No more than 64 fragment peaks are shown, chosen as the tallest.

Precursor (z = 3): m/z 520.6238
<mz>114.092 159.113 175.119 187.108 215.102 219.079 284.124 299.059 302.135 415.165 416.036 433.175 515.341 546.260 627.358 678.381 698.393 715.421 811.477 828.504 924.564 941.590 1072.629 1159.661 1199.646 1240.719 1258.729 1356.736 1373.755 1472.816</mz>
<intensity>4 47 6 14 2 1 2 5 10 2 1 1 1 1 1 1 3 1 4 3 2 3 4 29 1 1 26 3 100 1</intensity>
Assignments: {"159.113": "a_2", "175.119": "y_1", "187.108": "b_2", "215.102": "internal-VD", "219.079": "internal-SM", "284.124": "b_3-H2O", "302.135": "b_3", "433.175": "internal-DVSM", "515.341": "y_4", "627.358": "y_5-NH3", "678.381": "y_12-H2O++", "698.393": "y_6-NH3", "715.421": "y_6", "811.477": "y_7-NH3", "828.504": "y_7", "924.564": "y_8-NH3", "941.590": "y_8", "1072.629": "y_9", "1159.661": "y_10", "1240.719": "y_11-H2O", "1258.729": "y_11", "1356.736": "y_12-NH3", "1373.755": "y_12", "1472.816": "y_13"}
Best match: SVDVSMILAEAIRR
Confidence: very high, 99%
Close rivals: n/a
Mods: none
Chemical formula: C66H118N20O21S
Matched intensity: 95%
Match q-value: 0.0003
Protein: ribose-phosphate diphosphokinase (NEMVEDRAFT_v1g180130, A7RNC7)
Position in protein: 289-302
Organism: Nematostella vectensis
Precursor neutral mass: 1558.850 Da

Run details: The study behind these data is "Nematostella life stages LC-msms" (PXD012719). The biological source of the sample is Nematostella vectensis. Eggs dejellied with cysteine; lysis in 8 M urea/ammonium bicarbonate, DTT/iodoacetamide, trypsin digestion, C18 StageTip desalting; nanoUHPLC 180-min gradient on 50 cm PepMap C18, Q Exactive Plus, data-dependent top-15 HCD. Enzyme used for proteolysis: trypsin. The software merged each recognised isotope cluster into one peak at charge 1.